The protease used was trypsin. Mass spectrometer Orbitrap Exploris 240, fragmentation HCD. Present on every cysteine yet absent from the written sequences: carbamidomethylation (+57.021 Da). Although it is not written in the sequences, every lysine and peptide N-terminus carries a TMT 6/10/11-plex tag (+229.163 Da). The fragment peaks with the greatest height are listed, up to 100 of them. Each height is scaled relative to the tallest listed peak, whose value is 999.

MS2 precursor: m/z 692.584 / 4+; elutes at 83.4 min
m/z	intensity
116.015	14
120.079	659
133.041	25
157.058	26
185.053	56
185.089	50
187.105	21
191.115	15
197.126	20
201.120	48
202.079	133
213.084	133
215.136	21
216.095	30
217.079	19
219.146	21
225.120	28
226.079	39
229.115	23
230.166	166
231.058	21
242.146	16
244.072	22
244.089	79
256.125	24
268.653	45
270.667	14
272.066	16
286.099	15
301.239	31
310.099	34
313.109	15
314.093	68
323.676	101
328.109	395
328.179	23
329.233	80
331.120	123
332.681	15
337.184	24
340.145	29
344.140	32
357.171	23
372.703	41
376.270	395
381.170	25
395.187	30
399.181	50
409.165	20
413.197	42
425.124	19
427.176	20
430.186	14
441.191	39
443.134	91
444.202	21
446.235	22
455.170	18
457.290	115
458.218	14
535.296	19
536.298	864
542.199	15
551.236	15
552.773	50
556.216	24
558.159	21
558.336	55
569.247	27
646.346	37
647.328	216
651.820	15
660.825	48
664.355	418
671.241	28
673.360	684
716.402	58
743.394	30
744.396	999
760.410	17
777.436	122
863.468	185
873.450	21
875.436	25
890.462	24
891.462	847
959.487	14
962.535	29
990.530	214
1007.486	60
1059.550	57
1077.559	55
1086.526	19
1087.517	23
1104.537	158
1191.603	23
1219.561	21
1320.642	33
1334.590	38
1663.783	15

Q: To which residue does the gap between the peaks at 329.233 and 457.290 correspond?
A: The step is 128.057; glutamine (Q) has residue mass 128.059 and matches it.

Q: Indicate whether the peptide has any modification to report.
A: Nope.

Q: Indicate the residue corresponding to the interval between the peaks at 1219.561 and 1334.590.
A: Peak-to-peak difference 115.029; matches aspartate (D), residue mass 115.027.

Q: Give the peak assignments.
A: immonium F (120.079), immonium C(cam) (133.041), int(DP-CO) (185.089), int(VS) (187.105), int(LD-CO) (201.120), int(SN) (202.079), int(DP) (213.084), int(NE-CO) (216.095), int(TD) (217.079), int(NE-H2O) (226.079), int(LD) (229.115), intact tag (230.166), int(DD) (231.058), int(LQ) (242.146), int(NE) (244.089), y2^2+ (268.653), a1 (301.239), int(SNE-H2O) (313.109), int(DDP) (328.109), b1 (329.233), int(SNE) (331.120), y3^2+ (332.681), int(LDD) (344.140), int(NEL) (357.171), y1 (376.270), int(VSNE) (430.186), int(LDDP) (441.191), int(DDPD) (443.134), int(SNEL) (444.202), b2 (457.290), y2 (536.298), y7^2+ (552.773), b3 (558.336), int(PDDLQ) (569.247), y3-H2O (646.346), y3-NH3 (647.328), y3 (664.355), b4 (673.360), a5 (716.402), b5 (744.396), y4-NH3 (760.410), y4 (777.436), a6 (863.468), b6-H2O (873.450), y5-NH3 (875.436), b6 (891.462), a7 (962.535), b7 (990.530), y6 (1007.486), b8-H2O (1059.550), b8 (1077.559), y7-H2O (1086.526), y7-NH3 (1087.517), y7 (1104.537), b9 (1191.603), y8 (1219.561), b10 (1320.642), y9 (1334.590), b13 (1663.783)

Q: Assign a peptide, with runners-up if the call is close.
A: VQTDAFVSNELDDPDDLQCK (confidence 0.99)

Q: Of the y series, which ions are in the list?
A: y1, y2, y3, y4, y6, y7, y8 and y9.

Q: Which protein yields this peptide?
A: Translation initiation factor eIF2B subunit delta (Eif2b4, Q61749), residues 448 to 467.